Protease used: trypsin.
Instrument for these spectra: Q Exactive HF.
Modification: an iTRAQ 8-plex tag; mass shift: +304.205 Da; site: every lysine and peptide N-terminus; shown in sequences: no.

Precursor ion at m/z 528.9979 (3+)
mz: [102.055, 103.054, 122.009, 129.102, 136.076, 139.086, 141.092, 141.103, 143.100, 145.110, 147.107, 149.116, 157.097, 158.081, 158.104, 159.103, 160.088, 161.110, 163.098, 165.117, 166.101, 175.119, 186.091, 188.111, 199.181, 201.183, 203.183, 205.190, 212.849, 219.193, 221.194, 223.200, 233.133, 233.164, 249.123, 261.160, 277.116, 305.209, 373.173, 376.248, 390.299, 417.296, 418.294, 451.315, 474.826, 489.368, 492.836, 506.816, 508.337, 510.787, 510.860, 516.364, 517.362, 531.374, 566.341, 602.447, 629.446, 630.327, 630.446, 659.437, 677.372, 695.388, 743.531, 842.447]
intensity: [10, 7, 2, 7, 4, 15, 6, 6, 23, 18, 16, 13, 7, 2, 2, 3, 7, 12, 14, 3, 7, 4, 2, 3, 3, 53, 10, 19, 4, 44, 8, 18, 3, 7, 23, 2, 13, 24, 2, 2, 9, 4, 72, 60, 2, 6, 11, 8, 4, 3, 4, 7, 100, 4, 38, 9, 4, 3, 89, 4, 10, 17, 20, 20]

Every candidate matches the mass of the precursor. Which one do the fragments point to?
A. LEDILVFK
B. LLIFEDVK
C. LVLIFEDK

Answer: C
The counts of b and y ions that match are 2 for A, 3 for B and 8 for C.

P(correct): 0.99
Peak annotations:
451.315  y(1)
566.341  y(2)
695.388  y(3)
842.447  y(4)
418.294  b(1)
517.362  b(2)
630.446  b(3)
743.531  b(4)
677.372  y(3)-H2O
390.299  a(1)
489.368  a(2)
602.447  a(3)
233.164  internal IF-CO
249.123  internal FE-CO
261.160  internal IF
277.116  internal FE
102.055  Imm-E
305.209  whole tag